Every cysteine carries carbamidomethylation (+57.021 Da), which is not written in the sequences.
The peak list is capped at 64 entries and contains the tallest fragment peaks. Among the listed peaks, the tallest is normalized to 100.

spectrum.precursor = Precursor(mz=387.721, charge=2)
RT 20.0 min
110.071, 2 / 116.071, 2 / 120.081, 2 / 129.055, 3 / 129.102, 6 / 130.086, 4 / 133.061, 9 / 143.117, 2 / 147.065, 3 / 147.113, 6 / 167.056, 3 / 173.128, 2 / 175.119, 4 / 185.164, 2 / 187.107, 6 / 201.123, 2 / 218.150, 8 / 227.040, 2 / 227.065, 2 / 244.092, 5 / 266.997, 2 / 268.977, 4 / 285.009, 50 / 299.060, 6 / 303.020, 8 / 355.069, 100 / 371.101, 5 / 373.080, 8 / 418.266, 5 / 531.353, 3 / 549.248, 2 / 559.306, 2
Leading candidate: DQLSIAK (strong)
Modifications: none
Chemical formula: C33H59N9O12
Cleavages seen: 4 of 6
Organism: Homo sapiens
Order not fixed by the main ion series: D1-Q2, S4-I5
Ions assigned:
* 129.102 = y(1)-H2O
* 130.086 = y(1)-NH3
* 147.113 = y(1)
* 201.123 = y(2)-NH3
* 218.150 = y(2)
* 227.065 = b(2)-NH3
* 244.092 = b(2)
* 418.266 = y(4)
* 531.353 = y(5)

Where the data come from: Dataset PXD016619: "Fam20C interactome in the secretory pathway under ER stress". The sample analysed here came from Homo sapiens. Recorded for this sample: strain: HepG2; material: cells; genotype: FLAG-tagged Fam20C overexpression; extract: anti-FLAG immunoprecipitation, in-gel digest. The peptides result from digestion with trypsin. Peptides were fragmented with HCD and the spectra were recorded on Q Exactive.